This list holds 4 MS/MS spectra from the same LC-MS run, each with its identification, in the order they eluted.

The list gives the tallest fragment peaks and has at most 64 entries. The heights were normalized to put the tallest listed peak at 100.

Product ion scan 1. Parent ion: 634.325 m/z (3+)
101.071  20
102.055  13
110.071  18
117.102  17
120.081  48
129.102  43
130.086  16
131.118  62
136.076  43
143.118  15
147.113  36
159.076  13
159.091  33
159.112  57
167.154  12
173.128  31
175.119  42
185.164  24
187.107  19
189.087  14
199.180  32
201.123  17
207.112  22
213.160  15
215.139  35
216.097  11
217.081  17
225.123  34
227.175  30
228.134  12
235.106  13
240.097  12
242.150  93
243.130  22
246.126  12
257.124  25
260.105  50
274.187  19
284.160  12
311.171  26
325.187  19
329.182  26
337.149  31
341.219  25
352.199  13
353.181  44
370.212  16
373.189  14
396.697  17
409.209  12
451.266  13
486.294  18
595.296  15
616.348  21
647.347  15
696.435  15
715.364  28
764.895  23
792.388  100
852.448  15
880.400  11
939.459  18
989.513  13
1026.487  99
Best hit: VC[Carbamidomethyl]IVGSGPAAHTAAIYASR (prob. 0.90)
Matched peaks: y1 +R at 175.119; y8 at 852.448; y9 +H at 989.513; y15 2+ at 715.364; y16 2+ +V at 764.895; b2 +VC[Carbamidomethyl] at 260.105; b3 +I at 373.189; immonium H at 110.071; immonium Y at 136.076

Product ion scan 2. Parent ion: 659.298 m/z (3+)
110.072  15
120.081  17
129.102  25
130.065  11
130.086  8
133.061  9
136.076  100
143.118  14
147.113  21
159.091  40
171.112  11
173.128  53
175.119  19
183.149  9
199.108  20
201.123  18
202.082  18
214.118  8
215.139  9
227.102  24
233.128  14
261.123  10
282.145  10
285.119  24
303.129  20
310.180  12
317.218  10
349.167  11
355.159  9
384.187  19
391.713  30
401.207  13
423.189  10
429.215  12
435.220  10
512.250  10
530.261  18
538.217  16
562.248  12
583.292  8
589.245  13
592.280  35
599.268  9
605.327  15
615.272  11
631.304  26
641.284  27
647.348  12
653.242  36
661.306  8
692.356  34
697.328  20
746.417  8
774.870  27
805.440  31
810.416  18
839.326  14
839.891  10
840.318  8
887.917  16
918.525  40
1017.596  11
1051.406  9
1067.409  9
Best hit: YPIEHGIVNNWDDM[Oxidation]EK (prob. 0.99)
Matched peaks: y1 +K at 147.113; y3 +M[Oxidation]E at 423.189; y4 +D at 538.217; y5 +D at 653.242; y6 +W at 839.326; y8 +NN at 1067.409; b2 +YP at 261.123; b6 at 697.328; b6 2+ at 349.167; b7 +I at 810.416; y1-H2O at 129.102; y1-NH3 at 130.086; y5-CH4SO at 589.245; a2 at 233.128; internal PIEHGI at 647.348; immonium H at 110.072; immonium Y at 136.076; immonium W at 159.091

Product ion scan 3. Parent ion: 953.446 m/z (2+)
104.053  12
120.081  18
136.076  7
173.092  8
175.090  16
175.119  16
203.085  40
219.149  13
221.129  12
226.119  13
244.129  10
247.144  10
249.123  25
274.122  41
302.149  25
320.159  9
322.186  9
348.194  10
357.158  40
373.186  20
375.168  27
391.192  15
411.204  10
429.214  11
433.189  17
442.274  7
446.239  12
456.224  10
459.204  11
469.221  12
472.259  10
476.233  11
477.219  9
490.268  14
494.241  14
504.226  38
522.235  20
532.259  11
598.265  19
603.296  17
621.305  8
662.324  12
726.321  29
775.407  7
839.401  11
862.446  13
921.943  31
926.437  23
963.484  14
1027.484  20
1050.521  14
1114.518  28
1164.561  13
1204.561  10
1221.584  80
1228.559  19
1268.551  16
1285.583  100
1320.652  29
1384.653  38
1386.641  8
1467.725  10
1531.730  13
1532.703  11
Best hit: MAATFVGNSTSIQEM[Oxidation]FR (prob. 0.99)
Matched peaks: y1 +R at 175.119; y2 +F at 322.186; y3 +M[Oxidation] at 469.221; y4 +E at 598.265; y5 +Q at 726.321; y6 +I at 839.401; y7 +S at 926.437; y8 +T at 1027.484; y9 +S at 1114.518; y10 +N at 1228.559; y11 +G at 1285.583; y12 +V at 1384.653; y13 +F at 1531.730; b2 +MA at 203.085; b3 +A at 274.122; b4 +T at 375.168; b5 +F at 522.235; b6 +V at 621.305; y5-CH4SO at 662.324; y6-CH4SO at 775.407; y8-CH4SO at 963.484; y9-CH4SO at 1050.521; y10-CH4SO at 1164.561; y11-CH4SO at 1221.584; y11-NH3 at 1268.551; y12-CH4SO at 1320.652; y13-CH4SO at 1467.725; b4-H2O at 357.158; b5-H2O at 504.226; b6-H2O at 603.296; a2 at 175.090; a5 at 494.241; internal AT at 173.092; internal FV-CO at 219.149; internal TF-CO at 221.129; internal AAT-H2O at 226.119; internal AAT at 244.129; internal FV at 247.144; internal TF at 249.123; internal ATF-H2O at 302.149; internal ATF at 320.159; immonium M at 104.053; immonium F at 120.081

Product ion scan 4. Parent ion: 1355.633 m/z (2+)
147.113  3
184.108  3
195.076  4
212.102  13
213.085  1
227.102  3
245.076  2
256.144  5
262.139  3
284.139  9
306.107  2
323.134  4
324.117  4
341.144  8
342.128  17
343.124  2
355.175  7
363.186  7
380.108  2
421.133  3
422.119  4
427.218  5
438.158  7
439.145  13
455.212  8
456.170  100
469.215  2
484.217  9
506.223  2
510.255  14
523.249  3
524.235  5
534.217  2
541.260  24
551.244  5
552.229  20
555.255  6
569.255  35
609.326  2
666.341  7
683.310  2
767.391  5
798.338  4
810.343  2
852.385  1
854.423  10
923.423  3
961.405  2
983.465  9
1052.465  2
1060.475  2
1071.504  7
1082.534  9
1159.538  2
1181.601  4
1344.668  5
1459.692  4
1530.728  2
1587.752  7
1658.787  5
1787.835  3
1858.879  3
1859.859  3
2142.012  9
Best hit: NPEDIPWAEAGADYVVESTGVFTDK (prob. 0.99)
Matched peaks: y1 +K at 147.113; y2 +D at 262.139; y3 +T at 363.186; y4 +F at 510.255; y5 +V at 609.326; y6 +G at 666.341; y7 +T at 767.391; y8 +S at 854.423; y9 +E at 983.465; y10 +V at 1082.534; y11 +V at 1181.601; y12 +Y at 1344.668; y13 +D at 1459.692; y14 +A at 1530.728; y15 +G at 1587.752; y16 +A at 1658.787; y17 +E at 1787.835; y18 +A at 1858.879; y20 +PW at 2142.012; y20 2+ at 1071.504; b2 +NP at 212.102; b3 +E at 341.144; b4 +D at 456.170; b5 +I at 569.255; b7 +PW at 852.385; b8 +A at 923.423; b9 +E at 1052.465; b2-NH3 at 195.076; b3-H2O at 323.134; b3-NH3 at 324.117; b4-H2O at 438.158; b4-NH3 at 439.145; b5-H2O at 551.244; b5-NH3 at 552.229; a2 at 184.108; a5 at 541.260; internal PE at 227.102; internal ED at 245.076; internal PW-CO at 256.144; internal PW at 284.139; internal PED at 342.128; internal PWA at 355.175; internal PEDI at 455.212; internal PWAE at 484.217; internal PWAEA at 555.255

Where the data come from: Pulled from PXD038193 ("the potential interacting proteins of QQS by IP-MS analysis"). Sample species: Arabidopsis thaliana. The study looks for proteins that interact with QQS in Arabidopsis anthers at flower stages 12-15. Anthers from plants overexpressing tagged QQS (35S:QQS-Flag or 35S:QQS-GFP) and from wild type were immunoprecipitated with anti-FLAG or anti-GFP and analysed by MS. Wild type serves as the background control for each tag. Anthers at flower stages 12-15 were collected; proteins were immunoprecipitated via the FLAG or GFP tag and analysed by LC-MS/MS on an LTQ instrument. The sample: material: anthers; time: flower stage 12-15; genotype: QQS overexpression (35S:QQS-Flag); extract: anti-FLAG immunoprecipitation. The protease used was trypsin. Instrument: LTQ; fragmentation: HCD.